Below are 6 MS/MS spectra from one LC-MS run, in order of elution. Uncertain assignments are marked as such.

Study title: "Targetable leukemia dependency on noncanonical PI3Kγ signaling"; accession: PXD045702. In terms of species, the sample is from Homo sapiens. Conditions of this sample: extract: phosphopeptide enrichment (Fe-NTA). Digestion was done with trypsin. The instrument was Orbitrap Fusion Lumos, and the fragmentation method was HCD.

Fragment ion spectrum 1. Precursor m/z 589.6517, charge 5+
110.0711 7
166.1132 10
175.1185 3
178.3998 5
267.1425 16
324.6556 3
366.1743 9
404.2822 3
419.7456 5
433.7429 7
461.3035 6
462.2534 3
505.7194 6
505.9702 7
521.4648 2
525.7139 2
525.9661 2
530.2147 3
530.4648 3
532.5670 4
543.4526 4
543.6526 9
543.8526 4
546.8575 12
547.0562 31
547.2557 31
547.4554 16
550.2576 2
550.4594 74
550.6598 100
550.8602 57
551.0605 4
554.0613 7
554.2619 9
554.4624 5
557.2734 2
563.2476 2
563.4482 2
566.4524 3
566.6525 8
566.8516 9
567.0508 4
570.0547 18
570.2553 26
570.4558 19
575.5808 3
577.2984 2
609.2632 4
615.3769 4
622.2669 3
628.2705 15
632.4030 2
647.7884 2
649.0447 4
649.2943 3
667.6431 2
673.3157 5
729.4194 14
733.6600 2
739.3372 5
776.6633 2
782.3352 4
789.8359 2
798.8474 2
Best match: [+304.2071]-VGPGNHGTEGSGGERHS[+79.9663]DT[+79.9663]DSDRR (confidence 45%); or [+304.2071]-VGPGNHGTEGS[+79.9663]GGERHSDT[+79.9663]DSDRR (confidence 30%); or [+304.2071]-VGPGNHGT[+79.9663]EGSGGERHSDT[+79.9663]DSDRR (confidence 5%); or [+304.2071]-VGPGNHGTEGSGGERHS[+79.9663]DTDS[+79.9663]DRR (confidence 5%)
The peaks do not settle the modification site.
Protein match: Translocation protein SEC62 (SEC62, Q99442) | Location: 325-348 | Observed mass: 2943.222 Da
Ions assigned for the first candidate: y1+ +R 175.1185, y2++ +R 166.1132, y4++ +SD 267.1425, y5++ +D 324.6556, b1+ +[+304.2071]-V 404.2822, b2+ +G 461.3035, b4+ +PG 615.3769, b5+ +N 729.4194, b6++ +H 433.7429, b7++ +G 462.2534, b9++ +TE 577.2984, y6-H3PO4++ 366.1743, parent-H3PO4^5 570.0547, H immonium 110.0711, parent-H3PO4^5 iso1 570.2553, parent-H3PO4^5 iso2 570.4558

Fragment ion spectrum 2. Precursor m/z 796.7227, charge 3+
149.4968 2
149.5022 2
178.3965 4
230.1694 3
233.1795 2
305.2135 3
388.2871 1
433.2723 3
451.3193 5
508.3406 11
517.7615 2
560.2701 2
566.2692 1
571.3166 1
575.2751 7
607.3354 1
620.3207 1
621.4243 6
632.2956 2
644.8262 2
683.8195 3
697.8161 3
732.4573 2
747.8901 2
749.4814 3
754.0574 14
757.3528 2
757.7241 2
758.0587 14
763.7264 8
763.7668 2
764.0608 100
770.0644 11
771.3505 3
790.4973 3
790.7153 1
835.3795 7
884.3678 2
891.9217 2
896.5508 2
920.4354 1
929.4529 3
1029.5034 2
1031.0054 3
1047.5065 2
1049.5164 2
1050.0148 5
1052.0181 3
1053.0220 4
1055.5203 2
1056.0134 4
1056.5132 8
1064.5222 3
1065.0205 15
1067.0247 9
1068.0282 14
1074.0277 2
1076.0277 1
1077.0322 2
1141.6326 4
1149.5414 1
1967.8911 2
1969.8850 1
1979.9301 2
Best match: [+304.2071]-QSSSS[+79.9663]RDDNMFQIGK[+304.2071] (confidence 50%); or [+304.2071]-QSSS[+79.9663]SRDDNMFQIGK[+304.2071] (confidence 45%)
The peaks do not settle the modification site.
Protein match: Activated RNA polymerase II transcriptional coactivator p15 (SUB1, P53999) | Location: 54-68 | Observed mass: 2387.146 Da
Ions assigned for the first candidate: y1+ +K[+304.2071] 451.3193, y2+ +G 508.3406, y3+ +I 621.4243, y4+ +Q 749.4814, y5+ +F 896.5508, y7+ +NM 1141.6326, y7++ 571.3166, b1+ +[+304.2071]-Q 433.2723, b3+ +SS 607.3354, b12++ 884.3678, y4-NH3+ 732.4573, y8-NH3++ 620.3207, y14-H3PO4++ 929.4529, b7-H3PO4++ 517.7615, b8-H3PO4+ 1149.5414, b8-H3PO4++ 575.2751, b9-H3PO4++ 632.2956, b10-H3PO4++ 697.8161, b11-H3PO4++ 771.3505, b12-H3PO4++ 835.3795, b13-H3PO4++ 891.9217, b14-H3PO4++ 920.4354, parent-H3PO4+++ 764.0608, parent-H2O+++ 790.7153, tag ion 305.2135

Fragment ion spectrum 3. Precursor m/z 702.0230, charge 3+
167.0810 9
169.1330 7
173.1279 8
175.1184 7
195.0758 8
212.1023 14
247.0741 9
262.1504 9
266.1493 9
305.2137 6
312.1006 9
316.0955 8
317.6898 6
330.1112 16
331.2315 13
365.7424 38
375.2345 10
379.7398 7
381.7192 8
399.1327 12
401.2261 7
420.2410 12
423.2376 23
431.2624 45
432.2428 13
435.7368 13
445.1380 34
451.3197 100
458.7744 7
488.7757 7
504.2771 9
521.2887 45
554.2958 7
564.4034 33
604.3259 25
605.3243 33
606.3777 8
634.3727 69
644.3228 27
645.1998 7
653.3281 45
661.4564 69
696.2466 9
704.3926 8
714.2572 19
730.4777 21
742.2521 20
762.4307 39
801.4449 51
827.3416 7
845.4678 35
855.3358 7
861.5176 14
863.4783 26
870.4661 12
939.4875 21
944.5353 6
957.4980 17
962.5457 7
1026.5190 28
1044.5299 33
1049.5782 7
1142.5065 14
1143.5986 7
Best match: [+304.2071]-DTLQTVSSS[+79.9663]PVTEISR (confidence 98%)
Protein match: Ligand-dependent nuclear receptor-interacting factor 1 (LRIF1, Q5T3J3) | Location: 394-409 | Observed mass: 2103.047 Da
Ions assigned: y1+ +R 175.1184, y2+ +S 262.1504, y3+ +I 375.2345, y4+ +E 504.2771, y5+ +T 605.3243, y6+ +V 704.3926, y7+ +P 801.4449, y7++ 401.2261, y10+ +SSS[+79.9663] 1142.5065, b1+ +[+304.2071]-D 420.2410, b2+ +T 521.2887, b3+ +L 634.3727, b4+ +Q 762.4307, b5+ +T 863.4783, b6+ +V 962.5457, b7+ +S 1049.5782, y8-H3PO4+ 870.4661, y8-H3PO4++ 435.7368, y9-H3PO4+ 957.4980, y10-H3PO4+ 1044.5299, y11-H3PO4+ 1143.5986, b5-H2O+ 845.4678, b6-H2O+ 944.5353, a3+ 606.3777, tag ion 305.2137

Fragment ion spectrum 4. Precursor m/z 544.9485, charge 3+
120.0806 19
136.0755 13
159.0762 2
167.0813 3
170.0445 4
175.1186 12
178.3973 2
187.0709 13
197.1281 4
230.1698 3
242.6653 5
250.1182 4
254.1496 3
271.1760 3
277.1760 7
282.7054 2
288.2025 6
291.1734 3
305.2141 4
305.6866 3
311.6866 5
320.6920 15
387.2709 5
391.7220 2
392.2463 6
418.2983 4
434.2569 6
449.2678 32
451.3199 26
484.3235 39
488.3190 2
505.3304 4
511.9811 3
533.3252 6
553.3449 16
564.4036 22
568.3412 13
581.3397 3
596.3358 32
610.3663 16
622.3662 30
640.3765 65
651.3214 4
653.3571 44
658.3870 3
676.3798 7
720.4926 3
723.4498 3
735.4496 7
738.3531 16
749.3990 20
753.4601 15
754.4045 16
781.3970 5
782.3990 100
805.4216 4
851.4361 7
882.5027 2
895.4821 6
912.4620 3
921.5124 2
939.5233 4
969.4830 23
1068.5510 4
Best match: [+304.2071]-SGFGEISS[+79.9663]PVIR (confidence 99%)
Protein match: Nuclear pore complex protein Nup107 (NUP107, P57740) | Location: 4-15 | Observed mass: 1631.824 Da
Ions assigned: y1+ +R 175.1186, y2+ +I 288.2025, y3+ +V 387.2709, y4+ +P 484.3235, y4++ 242.6653, y5+ +S[+79.9663] 651.3214, y6+ +S 738.3531, y7+ +I 851.4361, b1+ +[+304.2071]-S 392.2463, b2+ +G 449.2678, b3+ +F 596.3358, b4+ +G 653.3571, b5+ +E 782.3990, b6+ +I 895.4821, y2-NH3+ 271.1760, y5-H3PO4+ 553.3449, y5-H3PO4++ 277.1760, y6-H3PO4+ 640.3765, y6-H3PO4++ 320.6920, y7-H3PO4+ 753.4601, y8-H3PO4+ 882.5027, y9-H3PO4+ 939.5233, a3+ 568.3412, a5+ 754.4045, internal-GE-CO 159.0762, internal-GE 187.0709, internal-PV 197.1281, F immonium 120.0806, tag ion 305.2141

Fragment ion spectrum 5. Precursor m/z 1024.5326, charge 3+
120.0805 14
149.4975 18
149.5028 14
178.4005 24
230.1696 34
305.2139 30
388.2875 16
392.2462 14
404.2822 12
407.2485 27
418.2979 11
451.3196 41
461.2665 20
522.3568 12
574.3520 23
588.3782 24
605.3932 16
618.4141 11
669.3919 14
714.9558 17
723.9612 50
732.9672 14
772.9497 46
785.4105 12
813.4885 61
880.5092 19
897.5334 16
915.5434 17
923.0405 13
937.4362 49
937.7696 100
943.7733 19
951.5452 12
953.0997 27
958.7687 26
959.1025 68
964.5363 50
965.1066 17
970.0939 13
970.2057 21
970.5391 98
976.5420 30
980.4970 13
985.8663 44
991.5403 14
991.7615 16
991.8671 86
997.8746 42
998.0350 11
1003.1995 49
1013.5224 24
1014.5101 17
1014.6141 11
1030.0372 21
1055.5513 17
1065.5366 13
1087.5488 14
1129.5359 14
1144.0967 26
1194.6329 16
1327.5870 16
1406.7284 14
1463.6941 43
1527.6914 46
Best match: [+304.2071]-SS[+79.9663]ILLDVK[+304.2071]PWDDETDM[+15.9949]AK[+304.2071] (confidence 95%)
Protein match: Elongation factor 1-beta (EEF1B2, P24534) | Location: 140-157 | Observed mass: 3070.576 Da
Ions assigned: y1+ +K[+304.2071] 451.3196, y2+ +A 522.3568, y3+ +M[+15.9949] 669.3919, y6+ +ETD 1014.5101, y7+ +D 1129.5359, y10+ +PWD 1527.6914, y11++ +K[+304.2071] 980.4970, y12++ +V 1030.0372, y13++ +D 1087.5488, y14++ +L 1144.0967, b1+ +[+304.2071]-S 392.2462, b4+ +S[+79.9663]IL 785.4105, b6+ +LD 1013.5224, b8++ +VK[+304.2071] 772.9497, y3-CH4SO+ 605.3932, y7-CH4SO+ 1065.5366, y10-CH4SO+ 1463.6941, y12-CH4SO++ 998.0350, y13-CH4SO++ 1055.5513, b2-H3PO4+ 461.2665, b3-H3PO4+ 574.3520, b6-H3PO4+ 915.5434, b7-H3PO4+ 1014.6141, b8-H3PO4++ 723.9612, b11-H3PO4++ 923.0405, parent-H3PO4+++ 991.8671, parent-CH4SO+++ 1003.1995, tag ion 305.2139

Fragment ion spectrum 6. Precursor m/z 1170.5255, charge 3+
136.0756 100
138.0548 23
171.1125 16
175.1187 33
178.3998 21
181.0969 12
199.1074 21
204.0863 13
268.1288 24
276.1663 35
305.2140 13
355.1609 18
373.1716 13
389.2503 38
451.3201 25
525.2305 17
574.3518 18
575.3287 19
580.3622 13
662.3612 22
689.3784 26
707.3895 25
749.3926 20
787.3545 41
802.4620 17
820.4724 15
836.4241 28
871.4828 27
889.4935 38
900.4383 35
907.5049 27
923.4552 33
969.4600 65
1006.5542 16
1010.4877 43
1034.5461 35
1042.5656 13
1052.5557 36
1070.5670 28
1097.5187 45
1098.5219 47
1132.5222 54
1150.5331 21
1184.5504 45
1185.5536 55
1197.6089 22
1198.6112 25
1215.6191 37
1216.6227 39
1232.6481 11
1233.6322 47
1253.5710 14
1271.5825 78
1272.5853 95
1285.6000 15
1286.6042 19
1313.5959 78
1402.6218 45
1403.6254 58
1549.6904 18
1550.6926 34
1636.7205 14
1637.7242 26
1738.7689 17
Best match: [+304.2071]-SS[+79.9663]LDLSYYPTSSSTSFMSSSSSSSSWLTR (confidence 75%); or [+304.2071]-S[+79.9663]SLDLSYYPTSSSTSFMSSSSSSSSWLTR (confidence 20%)
The peaks do not settle the modification site.
Protein match: Emerin (EMD, P50402) | Location: 175-203 | Observed mass: 3508.555 Da
Ions assigned for the first candidate: y1+ +R 175.1187, y2+ +T 276.1663, y3+ +L 389.2503, y4+ +W 575.3287, y5+ +S 662.3612, y6+ +S 749.3926, y7+ +S 836.4241, y8+ +S 923.4552, y9+ +S 1010.4877, y10+ +S 1097.5187, y11+ +S 1184.5504, y12+ +S 1271.5825, y13+ +M 1402.6218, y14+ +F 1549.6904, y15+ +S 1636.7205, b4+ 787.3545, b5+ +L 900.4383, b7+ +SY 1150.5331, b8+ +Y 1313.5959, y12-H2O+ 1253.5710, b3-H3PO4+ 574.3518, b4-H3PO4+ 689.3784, b5-H3PO4+ 802.4620, b6-H3PO4+ 889.4935, b6-H2O+ 969.4600, b7-H3PO4+ 1052.5557, b7-H2O+ 1132.5222, b8-H3PO4+ 1215.6191, a8+ 1285.6000, internal-PT-CO 171.1125, internal-PT-H2O 181.0969, internal-PT 199.1074, internal-PTSS 373.1716, internal-YYPT 525.2305, Y immonium 136.0756, tag ion 305.2140, y10+ iso1 1098.5219, y11+ iso1 1185.5536, b8-H3PO4+ iso1 1216.6227, y12+ iso1 1272.5853, a8+ iso1 1286.6042, y13+ iso1 1403.6254, y14+ iso1 1550.6926, y15+ iso1 1637.7242